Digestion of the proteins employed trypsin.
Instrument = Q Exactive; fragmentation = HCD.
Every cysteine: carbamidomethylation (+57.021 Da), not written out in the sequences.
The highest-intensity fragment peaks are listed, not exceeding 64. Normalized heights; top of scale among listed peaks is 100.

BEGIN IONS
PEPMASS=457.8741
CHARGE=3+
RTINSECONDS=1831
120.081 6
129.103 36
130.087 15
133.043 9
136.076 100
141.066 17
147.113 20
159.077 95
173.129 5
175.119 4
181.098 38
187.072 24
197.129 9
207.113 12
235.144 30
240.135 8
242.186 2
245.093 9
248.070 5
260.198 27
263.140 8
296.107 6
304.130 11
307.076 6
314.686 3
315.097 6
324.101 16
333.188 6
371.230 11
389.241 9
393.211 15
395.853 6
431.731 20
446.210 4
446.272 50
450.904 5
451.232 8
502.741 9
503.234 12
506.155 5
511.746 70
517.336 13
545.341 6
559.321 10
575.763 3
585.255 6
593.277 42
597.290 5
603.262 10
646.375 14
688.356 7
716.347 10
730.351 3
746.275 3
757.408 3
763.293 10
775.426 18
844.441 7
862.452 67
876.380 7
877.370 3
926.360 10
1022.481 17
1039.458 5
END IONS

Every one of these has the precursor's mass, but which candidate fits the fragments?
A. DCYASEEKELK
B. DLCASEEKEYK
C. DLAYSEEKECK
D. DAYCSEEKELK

Choice D (DAYCSEEKELK). Matched b and y ions stand at 8 for A, 1 for B, 1 for C and 12 for D.

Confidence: 99%
Peak labels: 129.103 [y_1-H2O] | 130.087 [y_1-NH3] | 133.043 [Imm-C(cam)] | 136.076 [Imm-Y] | 147.113 [y_1] | 159.077 [a_2] | 187.072 [b_2] | 242.186 [y_2-H2O] | 248.070 [internal CS] | 260.198 [y_2] | 296.107 [internal YC-CO] | 314.686 [y_5-H2O^2] | 324.101 [internal YC] | 371.230 [y_3-H2O] | 389.241 [y_3] | 395.853 [y_9^3] | 431.731 [y_7^2] | 502.741 [y_8-H2O^2] | 503.234 [y_8-NH3^2] | 506.155 [internal CSEE] | 511.746 [y_8^2] | 517.336 [y_4] | 593.277 [y_9^2] | 646.375 [y_5] | 757.408 [y_6-H2O] | 775.426 [y_6] | 844.441 [y_7-H2O] | 862.452 [y_7] | 1022.481 [y_8]